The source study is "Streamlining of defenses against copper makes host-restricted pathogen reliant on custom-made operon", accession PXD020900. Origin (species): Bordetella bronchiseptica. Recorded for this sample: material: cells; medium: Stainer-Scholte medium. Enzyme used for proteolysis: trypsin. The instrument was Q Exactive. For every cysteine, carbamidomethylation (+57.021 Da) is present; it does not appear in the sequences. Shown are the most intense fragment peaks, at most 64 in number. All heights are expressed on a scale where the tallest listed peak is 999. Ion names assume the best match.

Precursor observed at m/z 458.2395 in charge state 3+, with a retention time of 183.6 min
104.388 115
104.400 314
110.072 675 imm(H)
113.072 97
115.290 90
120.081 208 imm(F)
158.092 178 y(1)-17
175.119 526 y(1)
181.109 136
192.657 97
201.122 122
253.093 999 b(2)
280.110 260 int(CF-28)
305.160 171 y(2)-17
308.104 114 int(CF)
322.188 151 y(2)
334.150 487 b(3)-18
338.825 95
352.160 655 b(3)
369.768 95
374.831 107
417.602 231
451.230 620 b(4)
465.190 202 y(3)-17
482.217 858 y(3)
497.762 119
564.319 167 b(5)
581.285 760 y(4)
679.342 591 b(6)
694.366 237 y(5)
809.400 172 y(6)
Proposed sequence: HDVVIDIVCFR [possible] or HDVVLDIVCFR [possible]
Leucine and isoleucine cannot be told apart here.
Neutral mass: 1371.697 Da